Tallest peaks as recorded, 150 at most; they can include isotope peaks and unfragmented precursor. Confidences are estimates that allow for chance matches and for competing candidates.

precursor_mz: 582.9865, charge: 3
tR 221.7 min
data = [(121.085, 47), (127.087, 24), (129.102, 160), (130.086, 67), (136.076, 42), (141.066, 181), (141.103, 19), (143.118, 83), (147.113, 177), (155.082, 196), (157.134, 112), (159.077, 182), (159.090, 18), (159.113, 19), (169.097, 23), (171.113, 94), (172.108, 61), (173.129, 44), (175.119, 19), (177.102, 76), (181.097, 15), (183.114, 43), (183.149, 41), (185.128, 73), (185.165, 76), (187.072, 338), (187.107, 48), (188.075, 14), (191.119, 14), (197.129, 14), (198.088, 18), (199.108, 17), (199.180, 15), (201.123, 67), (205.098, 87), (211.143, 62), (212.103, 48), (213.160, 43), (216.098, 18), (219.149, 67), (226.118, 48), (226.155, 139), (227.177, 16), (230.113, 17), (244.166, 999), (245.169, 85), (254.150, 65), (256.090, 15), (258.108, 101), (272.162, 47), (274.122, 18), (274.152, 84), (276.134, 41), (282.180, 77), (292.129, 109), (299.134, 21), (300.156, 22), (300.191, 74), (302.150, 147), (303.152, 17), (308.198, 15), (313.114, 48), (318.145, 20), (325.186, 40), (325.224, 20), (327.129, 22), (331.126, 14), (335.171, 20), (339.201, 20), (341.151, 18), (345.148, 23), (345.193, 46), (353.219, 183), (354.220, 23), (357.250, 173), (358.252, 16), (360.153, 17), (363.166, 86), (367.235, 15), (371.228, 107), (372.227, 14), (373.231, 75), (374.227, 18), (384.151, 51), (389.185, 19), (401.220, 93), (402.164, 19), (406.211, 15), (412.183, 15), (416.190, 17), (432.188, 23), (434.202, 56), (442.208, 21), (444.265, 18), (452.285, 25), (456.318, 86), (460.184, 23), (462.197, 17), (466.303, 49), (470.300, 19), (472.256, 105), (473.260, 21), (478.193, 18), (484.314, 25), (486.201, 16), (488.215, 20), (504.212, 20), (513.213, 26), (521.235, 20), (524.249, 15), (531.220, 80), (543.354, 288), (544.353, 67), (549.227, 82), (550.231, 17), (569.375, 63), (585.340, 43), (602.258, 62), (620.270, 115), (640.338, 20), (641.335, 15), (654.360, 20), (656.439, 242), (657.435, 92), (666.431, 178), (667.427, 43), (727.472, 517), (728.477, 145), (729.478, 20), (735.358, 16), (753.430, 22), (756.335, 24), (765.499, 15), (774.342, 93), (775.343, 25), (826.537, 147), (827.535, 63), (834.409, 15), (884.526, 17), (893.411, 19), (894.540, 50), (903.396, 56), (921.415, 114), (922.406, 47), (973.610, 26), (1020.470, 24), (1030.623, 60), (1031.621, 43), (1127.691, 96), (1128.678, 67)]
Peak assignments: 127.087 = internal-PG-28, 129.102 = y1-18, 130.086 = y1-17, 141.103 = internal-AP-28, 143.118 = internal-VA-28, 147.113 = y1, 155.082 = internal-PG, 157.134 = internal-AL-28, 159.077 = a2, 159.113 = internal-SV-28, 169.097 = internal-AP, 171.113 = internal-VA, 173.129 = internal-LS-28, 177.102 = internal-GF-28, 183.114 = internal-LS-18, 183.149 = internal-LP-28, 185.128 = internal-AL, 185.165 = internal-VL-28, 187.072 = b2, 187.107 = internal-SV, 188.075 = b2 13C, 198.088 = internal-ASG-18, 201.123 = internal-LS, 205.098 = internal-GF, 211.143 = internal-LP, 213.160 = internal-VL, 216.098 = internal-ASG, 226.118 = internal-APG, 226.155 = y2-18, 230.113 = a3, 244.166 = y2, 245.169 = y2 13C, 254.150 = internal-ALS-18, 258.108 = b3, 272.162 = internal-ALS, 274.122 = internal-SGF-18, 276.134 = internal-GFA, 282.180 = internal-LSV-18, 292.129 = internal-SGF, 300.191 = internal-LSV, 302.150 = internal-PGF, 303.152 = internal-PGF 13C, 327.129 = b4-18, 331.126 = internal-DASG, 357.250 = y3, 358.252 = y3 13C, 363.166 = internal-ASGF, 371.228 = internal-VALS, 372.227 = internal-VALS 13C, 384.151 = b5-18, 401.220 = internal-PGFV, 402.164 = b5, 456.318 = y4, 472.256 = internal-PGFVA, 473.260 = internal-PGFVA 13C, 521.235 = a6, 531.220 = b6-18, 543.354 = y5, 544.353 = y5 13C, 549.227 = b6, 550.231 = b6 13C, 585.340 = internal-PGFVAL, 602.258 = b7-18, 620.270 = b7, 656.439 = y6, 727.472 = y7, 728.477 = y7 13C, 729.478 = y7 13C2, 756.335 = b9-18, 774.342 = b9, 775.343 = b9 13C, 826.537 = y8, 827.535 = y8 13C, 893.411 = a10, 903.396 = b10-18, 921.415 = b10, 973.610 = y9, 1020.470 = b11, 1030.623 = y10, 1031.621 = y10 13C, 1127.691 = y11
Best hit: ADASGFAPGFVALSVLPK - firm, 99%
Molecular formula: C82H127N19O23; Calculated mass: 1745.9352 Da; Bond coverage: 15 of 17; Neutral mass: 1745.938 Da; Order taken from the database: A1-D2, S4-G5

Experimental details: The sample was taken from Homo sapiens. Sample conditions: material: cell line; strain: OVCAR5. For digestion, trypsin was used. Fragmentation was done with HCD.